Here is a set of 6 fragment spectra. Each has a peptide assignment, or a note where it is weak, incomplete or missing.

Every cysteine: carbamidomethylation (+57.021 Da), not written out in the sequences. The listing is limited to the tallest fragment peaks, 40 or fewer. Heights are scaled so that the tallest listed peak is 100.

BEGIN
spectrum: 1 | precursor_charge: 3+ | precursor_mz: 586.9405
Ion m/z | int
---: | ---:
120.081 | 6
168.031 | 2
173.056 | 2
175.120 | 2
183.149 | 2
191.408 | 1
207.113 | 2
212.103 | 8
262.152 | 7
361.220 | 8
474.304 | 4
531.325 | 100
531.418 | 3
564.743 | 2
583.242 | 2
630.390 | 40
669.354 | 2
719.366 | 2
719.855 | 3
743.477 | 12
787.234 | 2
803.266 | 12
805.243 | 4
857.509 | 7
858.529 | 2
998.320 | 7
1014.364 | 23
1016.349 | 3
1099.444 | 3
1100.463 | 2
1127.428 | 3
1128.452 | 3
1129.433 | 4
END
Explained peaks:
y1 175.120
y2 262.152
y3 361.220
y4 474.304
y5 531.325
y6 630.390
y7 743.477
b2 173.056
b7 805.243
b9 1016.349
b10 1129.433
y13-18^2+ 719.366
y13-17^2+ 719.855
b7-18 787.234
b9-18 998.320
int(PN) 212.103
immonium F 120.081
Sequence: DGMNESFPNLVGLVSR plus an aluminium ion in place of three protons (+23.958 Da), site not determined
Chance of being right: 0.90

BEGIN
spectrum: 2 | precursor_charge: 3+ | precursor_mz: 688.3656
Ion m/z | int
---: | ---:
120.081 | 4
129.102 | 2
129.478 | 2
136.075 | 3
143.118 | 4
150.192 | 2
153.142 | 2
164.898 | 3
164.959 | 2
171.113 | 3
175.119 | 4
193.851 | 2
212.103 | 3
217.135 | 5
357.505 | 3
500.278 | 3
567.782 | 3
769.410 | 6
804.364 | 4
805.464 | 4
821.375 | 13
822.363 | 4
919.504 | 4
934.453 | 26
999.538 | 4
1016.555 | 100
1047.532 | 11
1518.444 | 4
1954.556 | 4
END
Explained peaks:
y1 175.119
y6 805.464
y7 919.504
y8 1016.555
b7 821.375
b8 934.453
b9 1047.532
y8-17 999.538
int(PN) 212.103
immonium F 120.081
Sequence: KFEVDDSLLPNTW[Dioxidation]IVVR
Chance of being right: 0.35
Next best: none of these, 0.65

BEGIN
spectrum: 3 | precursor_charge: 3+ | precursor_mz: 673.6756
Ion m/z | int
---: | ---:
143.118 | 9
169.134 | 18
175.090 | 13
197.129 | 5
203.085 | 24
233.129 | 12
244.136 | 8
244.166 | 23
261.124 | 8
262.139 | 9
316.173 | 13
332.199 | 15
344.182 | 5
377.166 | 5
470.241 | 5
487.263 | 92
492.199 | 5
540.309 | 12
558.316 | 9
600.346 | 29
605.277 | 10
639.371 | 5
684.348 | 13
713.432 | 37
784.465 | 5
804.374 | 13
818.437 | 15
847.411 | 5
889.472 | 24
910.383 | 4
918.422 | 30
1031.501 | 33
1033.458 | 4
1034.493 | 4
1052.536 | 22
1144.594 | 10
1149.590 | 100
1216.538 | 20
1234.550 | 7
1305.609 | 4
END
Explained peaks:
y4 487.263
y4^2+ 244.136
y5 600.346
y6 713.432
y7 784.465
b6 684.348
b7 847.411
b11 1234.550
y4-17 470.241
b11-18 1216.538
a2 143.118
Sequence: AVNYHVYGENSALLPSQR as its M+1 isotope
Chance of being right: 0.90
Elemental formula: C89H136N26O28; Matched intensity: 33%; Bond coverage: 6 of 17

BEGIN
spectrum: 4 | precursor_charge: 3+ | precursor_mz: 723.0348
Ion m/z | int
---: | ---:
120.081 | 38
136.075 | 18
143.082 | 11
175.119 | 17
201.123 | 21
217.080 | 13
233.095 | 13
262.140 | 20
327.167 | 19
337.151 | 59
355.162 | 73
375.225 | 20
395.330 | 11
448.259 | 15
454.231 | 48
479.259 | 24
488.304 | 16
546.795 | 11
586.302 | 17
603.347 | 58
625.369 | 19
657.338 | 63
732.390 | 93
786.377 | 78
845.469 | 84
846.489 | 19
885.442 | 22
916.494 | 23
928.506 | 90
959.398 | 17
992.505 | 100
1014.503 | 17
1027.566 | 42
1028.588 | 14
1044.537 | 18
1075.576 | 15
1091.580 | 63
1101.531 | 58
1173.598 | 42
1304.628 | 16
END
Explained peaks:
y1 175.119
y4 586.302
y5 657.338
y6 786.377
y7 885.442
y8 1014.503
y9 1101.531
b4 479.259
immonium F 120.081
immonium Y 136.075
Sequence: IEVHPFQTLSEVEAFYTR as its M+1 isotope
Chance of being right: 0.90
Elemental formula: C100H148N24O30; Matched intensity: 25%; Bond coverage: 8 of 17

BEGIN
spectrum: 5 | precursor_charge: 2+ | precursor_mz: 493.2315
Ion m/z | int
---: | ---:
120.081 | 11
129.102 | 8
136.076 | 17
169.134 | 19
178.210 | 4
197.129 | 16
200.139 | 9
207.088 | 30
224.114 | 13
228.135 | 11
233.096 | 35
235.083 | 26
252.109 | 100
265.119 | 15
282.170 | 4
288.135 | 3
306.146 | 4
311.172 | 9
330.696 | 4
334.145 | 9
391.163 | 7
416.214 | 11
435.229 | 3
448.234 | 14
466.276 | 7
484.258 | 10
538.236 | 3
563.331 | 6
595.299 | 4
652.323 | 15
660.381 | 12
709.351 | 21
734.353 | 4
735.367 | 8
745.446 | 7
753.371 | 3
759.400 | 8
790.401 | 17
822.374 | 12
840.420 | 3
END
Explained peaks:
y2 233.096
y3 334.145
y4 391.163
y5 538.236
y7 734.353
b2 252.109
b4 448.234
b5 595.299
b6 652.323
b7 753.371
b2-17 235.083
b7-18 735.367
a2 224.114
int(PV-28) 169.134
int(PV) 197.129
int(FGT-18) 288.135
int(FGT) 306.146
int(NPV) 311.172
immonium F 120.081
Sequence: HNPVFGTMT[Dehydrated]
Chance of being right: 0.80
Next best: HNPVFGT[Dehydrated]MT, 0.10; none of these, 0.10

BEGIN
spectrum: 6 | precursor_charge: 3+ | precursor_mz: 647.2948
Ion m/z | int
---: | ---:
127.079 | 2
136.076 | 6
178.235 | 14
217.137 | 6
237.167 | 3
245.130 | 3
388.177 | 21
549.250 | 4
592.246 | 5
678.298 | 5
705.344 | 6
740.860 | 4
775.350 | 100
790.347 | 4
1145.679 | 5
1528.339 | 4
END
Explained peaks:
y5 549.250
y6 678.298
y7 775.350
y7^2+ 388.177
b2 245.130
b5 592.246
b6 705.344
a2 217.137
Sequence: IMMSELSEMIPEEEGSK
Chance of being right: 0.90
Elemental formula: C80H134N18O31S3; Matched intensity: 78%; Bond coverage: 6 of 16

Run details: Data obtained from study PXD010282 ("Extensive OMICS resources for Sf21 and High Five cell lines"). The study's record names Spodoptera frugiperda and Trichoplusia ni. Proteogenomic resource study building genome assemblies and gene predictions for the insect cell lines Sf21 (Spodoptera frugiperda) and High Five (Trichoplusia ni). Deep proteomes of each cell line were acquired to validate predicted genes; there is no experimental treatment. The proteins had been digested by trypsin. Multiply charged fragments may be listed at their singly charged m/z, since the data were charge-deconvoluted.